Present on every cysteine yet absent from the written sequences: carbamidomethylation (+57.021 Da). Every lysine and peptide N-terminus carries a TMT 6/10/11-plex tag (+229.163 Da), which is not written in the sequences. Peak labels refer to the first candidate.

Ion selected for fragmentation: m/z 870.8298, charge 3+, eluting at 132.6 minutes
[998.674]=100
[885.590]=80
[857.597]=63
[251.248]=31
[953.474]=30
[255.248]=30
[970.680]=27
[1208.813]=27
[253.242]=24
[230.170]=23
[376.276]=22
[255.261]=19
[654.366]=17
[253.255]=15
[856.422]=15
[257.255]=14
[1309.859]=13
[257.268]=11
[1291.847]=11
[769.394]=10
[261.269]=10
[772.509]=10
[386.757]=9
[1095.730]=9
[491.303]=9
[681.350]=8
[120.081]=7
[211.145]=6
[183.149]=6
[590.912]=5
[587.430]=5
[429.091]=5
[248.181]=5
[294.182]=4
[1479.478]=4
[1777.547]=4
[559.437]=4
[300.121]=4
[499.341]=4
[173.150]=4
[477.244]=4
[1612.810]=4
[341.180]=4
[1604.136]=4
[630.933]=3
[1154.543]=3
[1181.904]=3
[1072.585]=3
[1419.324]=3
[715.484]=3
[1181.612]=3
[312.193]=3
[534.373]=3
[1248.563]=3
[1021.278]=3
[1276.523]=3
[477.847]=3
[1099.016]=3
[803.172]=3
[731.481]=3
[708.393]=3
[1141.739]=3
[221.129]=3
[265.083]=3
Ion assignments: 376.276 -> y1 +K | 491.303 -> y2 +D | 654.366 -> y3 +Y | 769.394 -> y4 +D | 856.422 -> y5 +S | 953.474 -> y6 +P | 477.244 -> y6^2+ | 1154.543 -> y8 +SN | 1612.810 -> y12 | 587.430 -> b1 +K | 715.484 -> b2 +Q | 772.509 -> b3 +G | 386.757 -> b3^2+ | 885.590 -> b4 +L | 998.674 -> b5 +L | 1095.730 -> b6 +P | 1208.813 -> b7 +L | 1309.859 -> b8 +T | 1291.847 -> b8-18 | 559.437 -> a1 | 857.597 -> a4 | 970.680 -> a5 | 183.149 -> internal-LP-28 | 211.145 -> internal-LP | 294.182 -> internal-PLT-18 | 300.121 -> internal-PSD | 312.193 -> internal-PLT | 120.081 -> imm(F) | 230.170 -> whole tag
Sequence: KQGLLPLTFSNPSDYDK - 99%
Modified residues: only the fixed ones
Theoretical neutral mass: 2609.4673 Da
Matched intensity: 68%
Bond coverage: 15 of 16
Protein: Aconitase 2, mitochondrial (A0A3Q2FJS2)
Measured neutral mass: 2609.468 Da
Order not fixed by the main ion series: S10-N11

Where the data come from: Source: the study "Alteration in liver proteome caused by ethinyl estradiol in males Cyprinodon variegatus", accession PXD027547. This one is from Cyprinodon variegatus. Protease: trypsin. Spectrometer: LTQ Orbitrap Elite.